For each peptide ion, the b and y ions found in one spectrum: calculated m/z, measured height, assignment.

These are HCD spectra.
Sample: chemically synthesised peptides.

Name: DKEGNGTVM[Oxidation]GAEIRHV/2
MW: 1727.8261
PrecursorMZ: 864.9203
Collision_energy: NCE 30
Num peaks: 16
244.129 34 b2
255.145 60 y2
373.172 61 b3
411.246 45 y3
524.330 75 y4
544.236 30 b5
653.373 45 y5
678.838 49 y13(2+)
743.359 39 y14(2+)
781.432 87 y7
806.381 61 b15(2+)
807.407 100 y15(2+)
928.467 58 y8
1027.535 39 y9
1185.604 67 y11
1356.669 55 y13

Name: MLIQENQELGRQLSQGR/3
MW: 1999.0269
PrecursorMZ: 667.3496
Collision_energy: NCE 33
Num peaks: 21
175.119 2 y1
232.140 1 y2
245.132 43 b2
358.216 4 b3
360.199 1 y3
422.741 1 y7(2+)
447.231 4 y4
451.252 7 y8(2+)
486.274 1 b4
507.794 8 y9(2+)
560.315 2 y5
572.315 5 y10(2+)
615.317 1 b5
636.344 6 y11(2+)
688.374 3 y6
693.366 30 y12(2+)
757.887 59 y13(2+)
820.925 1 b14(2+)
821.916 100 y14(2+)
878.458 87 y15(2+)
935.000 15 y16(2+)

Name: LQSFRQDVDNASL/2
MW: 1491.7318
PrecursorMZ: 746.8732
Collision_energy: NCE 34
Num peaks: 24
132.102 32 y1
219.134 74 y2
242.150 72 b2
290.171 5 y3
329.182 9 b3
438.222 9 b7(2+)
487.756 4 b8(2+)
545.270 21 b9(2+)
602.291 16 b10(2+)
618.309 2 y6
632.352 12 b5
637.810 29 b11(2+)
681.326 2 b12(2+)
760.410 8 b6
875.437 88 b7
974.505 31 b8
1017.496 10 y9
1089.532 100 b9
1164.564 5 y10
1203.575 44 b10
1251.596 45 y11
1274.612 24 b11
1361.644 4 b12
1379.655 3 y12

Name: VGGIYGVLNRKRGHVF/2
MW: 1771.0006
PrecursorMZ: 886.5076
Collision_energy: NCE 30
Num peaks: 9
214.119 28 b3
327.203 15 b4
402.214 14 y3
459.235 23 y4
547.287 15 b6
657.394 22 b12(2+)
743.431 25 y6
754.434 30 b14(2+)
803.968 100 b15(2+)

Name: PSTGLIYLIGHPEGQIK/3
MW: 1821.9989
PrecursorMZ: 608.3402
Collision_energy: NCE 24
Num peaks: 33
147.113 11 y1
185.092 38 b2
260.197 5 y2
286.140 9 b3
336.190 7 y6(2+)
343.161 5 b4
404.719 11 y7(2+)
433.230 13 y8(2+)
445.277 5 y4
456.245 16 b5
489.772 11 y9(2+)
546.314 16 y10(2+)
569.329 10 b6
574.320 2 y5
576.824 22 b11(2+)
627.846 42 y11(2+)
671.372 46 y6
684.388 49 y12(2+)
689.872 3 b13(2+)
732.393 12 b7
740.930 17 y13(2+)
769.440 40 y14(2+)
782.412 11 b15(2+)
808.431 10 y7
819.964 100 y15(2+)
838.954 4 b16(2+)
845.477 13 b8
863.480 90 y16(2+)
865.453 27 y8
978.537 15 y9
1015.582 5 b10
1091.621 4 y10
1254.684 6 y11

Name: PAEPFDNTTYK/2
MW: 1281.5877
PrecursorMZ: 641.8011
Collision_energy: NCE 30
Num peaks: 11
147.113 34 y1
169.097 82 b2
298.140 78 b3
310.176 13 y2
411.224 9 y3
493.235 16 y8(2+)
626.314 15 y5
888.410 15 y7
985.463 100 y8
1114.505 26 y9
1185.542 18 y10

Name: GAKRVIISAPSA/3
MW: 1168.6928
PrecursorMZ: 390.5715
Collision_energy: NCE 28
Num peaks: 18
129.066 5 b2
177.087 24 y2
207.135 2 b4(2+)
274.140 13 y3
313.211 12 b6(2+)
369.753 11 b7(2+)
413.262 20 b4
413.269 20 b8(2+)
448.787 100 b9(2+)
457.277 68 y9(2+)
497.314 18 b10(2+)
512.330 6 b5
540.830 16 b11(2+)
545.293 4 y6
625.414 11 b6
738.498 10 b7
825.531 7 b8
896.568 34 b9

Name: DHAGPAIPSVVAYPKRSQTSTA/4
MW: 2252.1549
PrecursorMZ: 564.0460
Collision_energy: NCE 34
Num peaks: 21
191.103 9 y2
253.093 25 b2
275.124 2 b6(2+)
324.130 20 b3
381.152 17 b4
478.204 3 b5
488.265 11 y9(2+)
531.286 34 y15(3+)
549.242 100 b6
569.796 6 y10(2+)
654.849 16 y12(2+)
662.326 29 b7
688.360 3 b20(3+)
704.383 14 y13(2+)
747.899 23 y14(2+)
752.401 3 b15(2+)
796.426 47 y15(2+)
975.522 18 y9
1138.585 6 y10
1209.622 5 y11
1308.691 2 y12

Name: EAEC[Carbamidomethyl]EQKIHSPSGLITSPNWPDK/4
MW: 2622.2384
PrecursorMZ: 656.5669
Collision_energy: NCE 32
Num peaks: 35
147.113 12 y1
201.087 9 b2
262.140 6 y2
330.130 7 b3
359.193 50 y3
378.687 51 y6(2+)
422.203 11 y7(2+)
466.210 2 b12(3+)
472.727 3 y8(2+)
485.217 6 b13(3+)
490.160 2 b4
529.269 2 y9(2+)
545.272 23 y4
563.253 5 b9(2+)
594.289 6 b16(3+)
606.769 3 b10(2+)
619.203 3 b5
655.296 2 b11(2+)
659.315 14 y5
698.812 2 b12(2+)
727.322 22 b13(2+)
747.261 4 b6
756.367 100 y6
783.865 55 b14(2+)
818.410 4 y15(2+)
840.406 14 b15(2+)
843.400 42 y7
890.930 3 b16(2+)
934.446 2 b17(2+)
944.447 55 y8
988.440 3 b8
1039.994 2 b19(2+)
1057.531 4 y9
1125.499 6 b9
1212.531 4 b10

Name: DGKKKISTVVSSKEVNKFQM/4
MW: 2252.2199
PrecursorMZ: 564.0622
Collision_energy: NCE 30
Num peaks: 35
150.058 69 y1
278.117 16 y2
279.174 7 b5(2+)
301.151 7 b3
335.716 30 b6(2+)
379.232 24 b7(2+)
383.699 10 y6(2+)
425.185 11 y3
429.246 7 b4
429.756 32 b8(2+)
479.290 88 b9(2+)
496.619 27 b14(3+)
512.268 11 y8(2+)
528.824 53 b10(2+)
529.642 22 b15(3+)
553.280 22 y4
557.341 10 b5
567.656 19 b16(3+)
572.340 23 b11(2+)
599.300 58 y10(2+)
610.355 11 b17(3+)
615.856 22 b12(2+)
648.834 100 y11(2+)
651.699 12 y17(3+)
667.323 38 y5
679.904 17 b13(2+)
694.398 9 y18(3+)
698.369 48 y12(2+)
713.405 12 y19(3+)
744.425 14 b14(2+)
748.893 38 y13(2+)
766.392 29 y6
792.409 23 y14(2+)
895.434 23 y7
957.573 12 b9